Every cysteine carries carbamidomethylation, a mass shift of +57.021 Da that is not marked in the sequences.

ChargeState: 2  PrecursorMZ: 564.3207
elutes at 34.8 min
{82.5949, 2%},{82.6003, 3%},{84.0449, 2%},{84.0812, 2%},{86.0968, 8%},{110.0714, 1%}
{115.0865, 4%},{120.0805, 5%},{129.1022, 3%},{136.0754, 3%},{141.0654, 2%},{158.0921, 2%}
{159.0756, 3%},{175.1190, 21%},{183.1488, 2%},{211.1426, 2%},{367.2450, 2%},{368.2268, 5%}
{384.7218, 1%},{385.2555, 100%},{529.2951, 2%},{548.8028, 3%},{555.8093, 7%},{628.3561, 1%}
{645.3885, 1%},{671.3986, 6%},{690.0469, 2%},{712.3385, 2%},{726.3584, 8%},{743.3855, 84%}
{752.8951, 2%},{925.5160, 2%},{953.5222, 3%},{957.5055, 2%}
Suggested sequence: R[+14.0157]GGMIVDPLR, 0.99
Modifications: methylation on R1; Formula: C48H86N16O13S; Monoisotopic mass: 1126.6281 Da; Mass error: -1.1 ppm; Bond coverage: 5 of 9; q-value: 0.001
Marked peaks: immonium L/I 86.0968; y1-NH3 158.0921; y1 175.1190; internal PL-CO 183.1488; internal PL 211.1426; y3-H2O 367.2450; y3-NH3 368.2268; y3 385.2555; b5 529.2951; p-NH3²⁺ 555.8093; b6 628.3561; b7-NH3 726.3584; b7 743.3855; b9 953.5222; y9 957.5055

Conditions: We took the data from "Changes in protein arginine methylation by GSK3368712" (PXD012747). The sample material stems from Homo sapiens. The proteins were cleaved with trypsin. The method of fragmentation was HCD.